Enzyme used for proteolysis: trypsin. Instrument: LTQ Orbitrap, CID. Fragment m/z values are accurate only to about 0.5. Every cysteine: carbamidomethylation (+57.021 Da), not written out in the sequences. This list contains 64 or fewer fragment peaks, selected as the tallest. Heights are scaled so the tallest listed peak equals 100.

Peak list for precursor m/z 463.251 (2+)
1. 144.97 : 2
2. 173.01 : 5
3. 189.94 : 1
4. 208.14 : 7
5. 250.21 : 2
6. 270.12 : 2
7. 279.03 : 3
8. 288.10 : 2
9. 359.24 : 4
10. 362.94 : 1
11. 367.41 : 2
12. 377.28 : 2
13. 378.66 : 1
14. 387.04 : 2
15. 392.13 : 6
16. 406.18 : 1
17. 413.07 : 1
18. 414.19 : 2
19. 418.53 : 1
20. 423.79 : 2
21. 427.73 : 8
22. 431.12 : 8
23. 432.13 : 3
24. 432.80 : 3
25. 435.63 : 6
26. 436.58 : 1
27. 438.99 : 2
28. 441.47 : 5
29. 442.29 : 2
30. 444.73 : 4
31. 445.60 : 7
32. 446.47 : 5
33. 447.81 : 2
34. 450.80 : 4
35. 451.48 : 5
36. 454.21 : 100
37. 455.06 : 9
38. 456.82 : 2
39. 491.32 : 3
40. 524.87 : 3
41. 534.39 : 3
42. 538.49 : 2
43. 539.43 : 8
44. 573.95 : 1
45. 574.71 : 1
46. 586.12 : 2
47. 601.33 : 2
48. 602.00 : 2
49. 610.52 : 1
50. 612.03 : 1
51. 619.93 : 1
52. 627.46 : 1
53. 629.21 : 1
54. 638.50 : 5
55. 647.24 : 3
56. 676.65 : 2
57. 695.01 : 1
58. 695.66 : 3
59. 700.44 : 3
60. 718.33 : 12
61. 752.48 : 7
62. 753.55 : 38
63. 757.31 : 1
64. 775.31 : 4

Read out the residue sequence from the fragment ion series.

The neutral mass calculated from the precursor m/z 463.251 and charge 2+ is 924.487 Da.

y series (read from the C-terminus; start 19.018, water plus a proton):
y(n) 208.14: +189.12 = residues not identified by this step
y(n) 392.13: +183.99 = maybe A + L/I, or P + S; order not shown
y(n) 539.43: +147.30 = a gap consistent with F, or M(+15.99)
y(n) 638.50: +99.07 = V
y(n) 753.55: +115.05 = D
MH+ exceeds the last y ion by 171.94, corresponding to maybe A + T, or D + G; order not shown

b series, N-terminal end first, starting from the mass of a proton (1.007):
b2 173.01: +172.00 = maybe A + T, or D + G; order not shown
b3 288.10: +115.09 = D
b4 387.04: +98.94 = V
b5 534.39: +147.35 = a gap consistent with F, or M(+15.99)
b6 647.24: +112.85 = L/I
b7 718.33: +71.09 = A
b8 775.31: +56.98 = G
Final b -> MH+ less water: 132.17 = residues not identified by this step

From these steps alone: [gap 172.00]DV[gap 147.35]LAG[gap 132.17]. Any L could be I.

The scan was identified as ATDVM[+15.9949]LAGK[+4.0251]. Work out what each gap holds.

172.00 Da is AT, whose residues add up to 172.085.
147.35 Da is M[+15.9949], whose residues add up to 147.035.
132.17 Da is K[+4.0251], whose residues add up to 132.120.
Peptide mass: 924.489 Da (calculated).

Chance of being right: 99%
Fragment matches: precursor-H2O++ = 454.21 | y7 = 753.55 | b7 = 718.33 | y8++ = 427.73 | y5 = 539.43 | y2 = 208.14 | y4 = 392.13 | b2 = 173.01 | y6 = 638.50 | b8 = 775.31 | b7-H2O = 700.44 | b5 = 534.39 | b6 = 647.24 | b3 = 288.10 | b4 = 387.04